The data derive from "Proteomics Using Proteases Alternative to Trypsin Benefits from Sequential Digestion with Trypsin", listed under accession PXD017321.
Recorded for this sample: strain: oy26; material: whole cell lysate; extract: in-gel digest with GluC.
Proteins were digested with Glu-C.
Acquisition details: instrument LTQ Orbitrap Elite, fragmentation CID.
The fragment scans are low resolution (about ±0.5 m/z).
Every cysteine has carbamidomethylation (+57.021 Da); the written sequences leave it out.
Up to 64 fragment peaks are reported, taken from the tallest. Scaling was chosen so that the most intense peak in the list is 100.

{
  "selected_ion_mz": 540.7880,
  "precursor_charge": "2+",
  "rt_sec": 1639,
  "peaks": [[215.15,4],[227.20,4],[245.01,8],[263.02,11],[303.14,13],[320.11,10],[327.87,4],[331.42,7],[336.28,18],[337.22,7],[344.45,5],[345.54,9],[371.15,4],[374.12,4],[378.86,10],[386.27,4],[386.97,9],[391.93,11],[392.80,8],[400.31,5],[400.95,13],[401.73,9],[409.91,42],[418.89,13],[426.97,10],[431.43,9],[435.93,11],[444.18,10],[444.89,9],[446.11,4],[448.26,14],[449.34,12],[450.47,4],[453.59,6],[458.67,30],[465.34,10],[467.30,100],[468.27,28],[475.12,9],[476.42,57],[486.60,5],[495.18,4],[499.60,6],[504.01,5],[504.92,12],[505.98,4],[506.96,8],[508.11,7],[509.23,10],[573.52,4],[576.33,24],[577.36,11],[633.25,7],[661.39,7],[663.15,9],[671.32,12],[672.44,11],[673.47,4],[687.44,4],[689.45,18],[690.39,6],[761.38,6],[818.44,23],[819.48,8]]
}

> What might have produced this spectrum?
YRKKIEDE
Match confidence: almost certain

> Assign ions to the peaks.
{"y2": 263.02, "y5": 633.25, "y6": 761.38, "b2": 320.11, "b3": 448.26, "b4": 576.33, "b5": 689.45, "b6": 818.44, "b6^2+": 409.91, "b7^2+": 467.30, "y2-H2O": 245.01, "y3-H2O": 374.12, "b2-NH3": 303.14, "b5-H2O": 671.32, "a5": 661.39, "b4 M+1": 577.36, "b5 M+1": 690.39, "b6 M+1": 819.48}

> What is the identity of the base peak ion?
The peak at m/z 467.30 belongs to b7^2+, i.e. the first 7 residues (YRKKIED), charge 2+.

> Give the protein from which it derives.
Checkpoint signal transducer rad25 (rad25, P42657), residues 86 to 93.